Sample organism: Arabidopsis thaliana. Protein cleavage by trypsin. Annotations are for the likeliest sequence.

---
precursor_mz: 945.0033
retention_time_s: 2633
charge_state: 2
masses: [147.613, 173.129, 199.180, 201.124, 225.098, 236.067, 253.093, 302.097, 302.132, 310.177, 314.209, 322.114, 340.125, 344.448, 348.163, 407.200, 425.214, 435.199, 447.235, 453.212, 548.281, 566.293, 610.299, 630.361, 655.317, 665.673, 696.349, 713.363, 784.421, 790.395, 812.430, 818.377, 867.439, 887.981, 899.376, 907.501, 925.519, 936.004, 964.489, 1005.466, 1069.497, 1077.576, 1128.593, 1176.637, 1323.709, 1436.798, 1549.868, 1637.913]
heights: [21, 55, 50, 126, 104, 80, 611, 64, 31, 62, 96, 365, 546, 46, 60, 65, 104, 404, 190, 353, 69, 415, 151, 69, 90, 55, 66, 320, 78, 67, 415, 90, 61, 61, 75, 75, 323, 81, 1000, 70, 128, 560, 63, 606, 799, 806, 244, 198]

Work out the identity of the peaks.
y2 +YK = 310.177, y3 +H = 447.235, y4 +Y = 610.299, y7 +SGI = 867.439, y8 +P = 964.489, y9 +L = 1077.576, y10 +V = 1176.637, y11 +F = 1323.709, y12 +L = 1436.798, y13 +I = 1549.868, b2 +DH = 253.093, b3 +S = 340.125, b4 +I = 453.212, b5 +L = 566.293, b6 +F = 713.363, b7 +V = 812.430, b8 +L = 925.519, b3-H2O = 322.114, b4-H2O = 435.199, b5-H2O = 548.281, b8-H2O = 907.501, a2 = 225.098, a4 = 425.214, p-H2O 2+ = 936.004, SI-CO internal = 173.129, SI internal = 201.124, SIL internal = 314.209, PSGIYH internal = 655.317

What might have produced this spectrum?
DHSILFVLPSGIYHYK
Reliability: secure

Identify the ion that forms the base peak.
The identity of the m/z 964.489 peak is y8: the last 8 residues (PSGIYHYK), charge 1+.

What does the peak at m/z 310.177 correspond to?
The signal at m/z 310.177 corresponds to y2, namely the last 2 residues (YK), charge 1+.

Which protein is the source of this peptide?
SNF1-related protein kinase regulatory subunit beta-1 (KINB1, Q84VQ1), residues 134 to 149 (other genes whose proteins hold it: 3).